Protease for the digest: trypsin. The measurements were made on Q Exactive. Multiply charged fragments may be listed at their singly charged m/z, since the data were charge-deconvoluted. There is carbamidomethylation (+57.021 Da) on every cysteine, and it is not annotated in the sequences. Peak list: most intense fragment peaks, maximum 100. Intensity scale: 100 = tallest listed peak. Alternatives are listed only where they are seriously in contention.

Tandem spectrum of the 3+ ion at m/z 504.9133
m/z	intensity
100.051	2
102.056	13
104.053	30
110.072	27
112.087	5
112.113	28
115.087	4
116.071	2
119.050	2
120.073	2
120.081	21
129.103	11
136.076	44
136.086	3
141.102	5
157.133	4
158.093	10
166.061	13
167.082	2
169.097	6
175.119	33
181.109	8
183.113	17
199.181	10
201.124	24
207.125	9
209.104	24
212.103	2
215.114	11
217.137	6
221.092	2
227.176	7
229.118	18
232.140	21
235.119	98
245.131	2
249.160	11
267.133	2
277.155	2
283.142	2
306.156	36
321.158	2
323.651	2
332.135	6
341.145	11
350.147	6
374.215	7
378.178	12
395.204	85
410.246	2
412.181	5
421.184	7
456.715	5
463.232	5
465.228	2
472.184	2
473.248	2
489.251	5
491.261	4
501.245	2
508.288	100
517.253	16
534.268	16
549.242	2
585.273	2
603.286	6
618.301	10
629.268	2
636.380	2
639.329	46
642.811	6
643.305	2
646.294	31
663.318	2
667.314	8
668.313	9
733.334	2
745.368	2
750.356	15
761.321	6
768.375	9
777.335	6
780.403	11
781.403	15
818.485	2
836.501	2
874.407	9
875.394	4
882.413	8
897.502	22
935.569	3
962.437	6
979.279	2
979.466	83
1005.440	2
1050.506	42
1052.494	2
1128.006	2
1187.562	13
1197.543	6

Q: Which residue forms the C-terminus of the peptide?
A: Arginine (R)

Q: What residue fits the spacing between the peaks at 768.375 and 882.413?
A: The gap comes to 114.038. The residue that fits is asparagine (N), residue mass 114.043.

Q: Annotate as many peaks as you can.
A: [(175.119, "y1 +R"), (232.140, "y2 +G"), (395.204, "y3 +Y"), (508.288, "y4 +L"), (639.329, "y5 +M"), (768.375, "y6 +E"), (882.413, "y7 +N"), (979.466, "y8 +P"), (1050.506, "y9 +A"), (1187.562, "y10 +H"), (642.811, "y11^2+ +P"), (229.118, "b2 +ID"), (463.232, "b4 +PH"), (534.268, "b5 +A"), (745.368, "b7 +PN"), (874.407, "b8 +E"), (1005.440, "b9 +M"), (158.093, "y1-NH3"), (215.114, "y2-NH3"), (378.178, "y3-NH3"), (491.261, "y4-NH3"), (750.356, "y6-H2O"), (962.437, "y8-NH3"), (201.124, "a2"), (141.102, "int AP-CO"), (169.097, "int AP"), (181.109, "int HA-CO"), (207.125, "int PH-CO"), (209.104, "int HA"), (212.103, "int PN"), (217.137, "int ML-CO"), (221.092, "int YG"), (235.119, "int PH"), (245.131, "int ML"), (249.160, "int LY-CO"), (277.155, "int LY"), (283.142, "int APN"), (306.156, "int PHA"), (341.145, "int PNE"), (350.147, "int DPH"), (412.181, "int APNE"), (421.184, "int DPHA"), (472.184, "int PNEM"), (517.253, "int PHAPN"), (585.273, "int PNEML"), (646.294, "int PHAPNE"), (102.056, "Imm-E"), (104.053, "Imm-M"), (110.072, "Imm-H"), (112.087, "Imm-R-NH3"), (136.076, "Imm-Y")]

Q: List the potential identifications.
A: IDPHAPNEMLYGR
Probability correct: 99%